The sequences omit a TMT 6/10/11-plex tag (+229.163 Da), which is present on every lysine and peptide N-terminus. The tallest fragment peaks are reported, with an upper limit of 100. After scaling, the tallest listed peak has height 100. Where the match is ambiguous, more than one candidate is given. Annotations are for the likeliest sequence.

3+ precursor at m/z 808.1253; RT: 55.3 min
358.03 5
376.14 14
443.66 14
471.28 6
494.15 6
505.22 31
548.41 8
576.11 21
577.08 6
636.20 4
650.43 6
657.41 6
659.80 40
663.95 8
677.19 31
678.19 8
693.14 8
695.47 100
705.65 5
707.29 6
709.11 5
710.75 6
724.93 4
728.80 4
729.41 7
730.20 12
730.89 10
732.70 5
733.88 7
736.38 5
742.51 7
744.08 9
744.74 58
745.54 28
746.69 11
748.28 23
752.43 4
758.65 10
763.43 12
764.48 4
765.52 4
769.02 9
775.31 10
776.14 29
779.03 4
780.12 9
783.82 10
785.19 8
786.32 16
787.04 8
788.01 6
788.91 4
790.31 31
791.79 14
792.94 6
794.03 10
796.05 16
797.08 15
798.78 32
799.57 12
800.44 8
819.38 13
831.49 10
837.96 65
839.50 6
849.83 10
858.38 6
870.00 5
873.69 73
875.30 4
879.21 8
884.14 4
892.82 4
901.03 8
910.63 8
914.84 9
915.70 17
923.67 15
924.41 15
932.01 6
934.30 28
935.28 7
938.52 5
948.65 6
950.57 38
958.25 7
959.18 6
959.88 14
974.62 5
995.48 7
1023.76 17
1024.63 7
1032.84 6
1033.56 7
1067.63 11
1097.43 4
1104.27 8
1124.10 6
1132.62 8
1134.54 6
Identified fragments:
m/z 695.47: b9^2
m/z 873.69: b13^2
m/z 837.96: b12^2
m/z 744.74: b10^2
m/z 659.80: b8^2
m/z 950.57: b15-H2O^2
m/z 677.19: y4
m/z 505.22: y2
m/z 934.30: y7
m/z 748.28: y5
m/z 576.11: y3
m/z 1023.76: b16^2
m/z 443.66: b4^2
m/z 376.14: y1
m/z 959.88: b15^2
m/z 819.38: y6
m/z 730.20: y5-H2O
m/z 769.02: y13^2
m/z 1104.27: y9
m/z 678.19: y4 13C
m/z 1033.56: y8
m/z 729.41: a3
m/z 935.28: y7 13C
m/z 577.08: y3 13C
Best hit: LKGETTTEAVDAATAEK - secure, 99%
Precursor error: -1.3 ppm
Matched intensity: 49%
Bond coverage: 10 of 16
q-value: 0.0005
Protein match: Immunoglobulin G-binding protein G (spg, P06654)
Position in protein: 238-254
Organism: Streptococcus sp.
Termini: one end was not made by the enzyme

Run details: Organism: Homo sapiens. Sample details: strain: WM3918; material: melanoma cells; genotype: CRKL overexpression; extract: anti-V5 immunoprecipitation; multiplexed groups: V5-tagged CRKL bait (6 replicates) and untagged CRKL control (5 replicates). Enzyme: trypsin. How were the spectra acquired? On Orbitrap Fusion Lumos, using CID. Expect fragment mass errors of up to 0.5 m/z.